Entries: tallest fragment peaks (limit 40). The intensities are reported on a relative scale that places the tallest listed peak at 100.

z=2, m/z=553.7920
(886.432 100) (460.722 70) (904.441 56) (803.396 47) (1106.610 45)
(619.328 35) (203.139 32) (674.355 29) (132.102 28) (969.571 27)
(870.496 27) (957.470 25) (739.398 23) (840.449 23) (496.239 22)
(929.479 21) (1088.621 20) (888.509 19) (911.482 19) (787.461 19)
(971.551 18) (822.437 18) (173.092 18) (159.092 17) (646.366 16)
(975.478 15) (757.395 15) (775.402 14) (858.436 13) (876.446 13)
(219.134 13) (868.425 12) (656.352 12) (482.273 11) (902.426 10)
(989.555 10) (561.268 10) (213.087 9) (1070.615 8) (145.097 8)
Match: M(+15.99)PKSTIETAL, 0.99
Modified residues: oxidation on M1; Formula: C47H83N11O17S; Precursor error: +0.5 ppm; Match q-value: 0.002; Source protein: Translational activator of cytochrome c oxidase 1 (TACO1, Q9BSH4); Residues the ladder does not order: M1-T5
Fragment assignments:
(886.432 100)[b8-H2O] (460.722 70)[?] (904.441 56)[b8] (803.396 47)[b7] (1106.610 45)[?]
(619.328 35)[?] (203.139 32)[y2] (674.355 29)[b6] (132.102 28)[y1] (969.571 27)[?]
(870.496 27)[?] (957.470 25)[b9-H2O] (739.398 23)[b7-CH4SO] (840.449 23)[b8-CH4SO] (496.239 22)[?]
(929.479 21)[?] (1088.621 20)[?] (888.509 19)[?] (911.482 19)[b9-CH4SO] (787.461 19)[?]
(971.551 18)[?] (822.437 18)[?] (173.092 18)[?] (159.092 17)[?] (646.366 16)[?]
(975.478 15)[b9] (757.395 15)[?] (775.402 14)[a7] (858.436 13)[?] (876.446 13)[a8]
(219.134 13)[?] (868.425 12)[?] (656.352 12)[?] (482.273 11)[?] (902.426 10)[?]
(989.555 10)[?] (561.268 10)[b5] (213.087 9)[?] (1070.615 8)[?] (145.097 8)[?]
Probable second peptide in the scan: HPRVPSLTTV (2+), giving y2 219.134, b7 787.461, b8 888.509, y9 969.571, b9 989.555

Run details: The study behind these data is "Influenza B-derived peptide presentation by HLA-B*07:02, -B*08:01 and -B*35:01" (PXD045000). organism=Homo sapiens. Recorded for this sample: strain: C1R.B*07:02; material: B-lymphoblastoid cells; genotype: transfected with HLA-B*07:02; treatment: uninfected; extract: HLA class I peptides immunopurified with W6/32 antibody; fraction: pool 6. The spectra come from peptides that were not subjected to protease digestion. Source instrument: Q Exactive.